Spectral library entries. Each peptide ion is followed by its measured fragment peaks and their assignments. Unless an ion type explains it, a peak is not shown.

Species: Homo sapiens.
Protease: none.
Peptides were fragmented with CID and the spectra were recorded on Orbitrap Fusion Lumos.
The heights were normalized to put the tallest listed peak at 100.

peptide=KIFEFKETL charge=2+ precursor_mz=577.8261
m/z 233.149, I 10, id y2+ / m/z 242.186, I 10, id b2+ / m/z 359.192, I 8, id int KET
m/z 389.256, I 4, id b3+ / m/z 452.750, I 4, id b7-H2O++ / m/z 490.287, I 12, id y4+
m/z 500.287, I 4, id b4-H2O+ / m/z 503.771, I 3, id b8-NH3++ / m/z 506.263, I 4, id int FKET
m/z 512.280, I 22, id b8++ / m/z 518.296, I 13, id b4+ / m/z 568.820, I 4, id precursor-H2O++
m/z 637.356, I 35, id y5+ / m/z 647.357, I 3, id b5-H2O+ / m/z 665.366, I 25, id b5+
m/z 748.386, I 4, id y6-H2O+ / m/z 766.400, I 13, id y6+ / m/z 793.461, I 17, id b6+
m/z 895.462, I 15, id y7-H2O+ / m/z 904.492, I 11, id b7-H2O+ / m/z 913.466, I 100, id y7+
m/z 922.506, I 15, id b7+ / m/z 1026.548, I 52, id y8+
ID confidence: 99%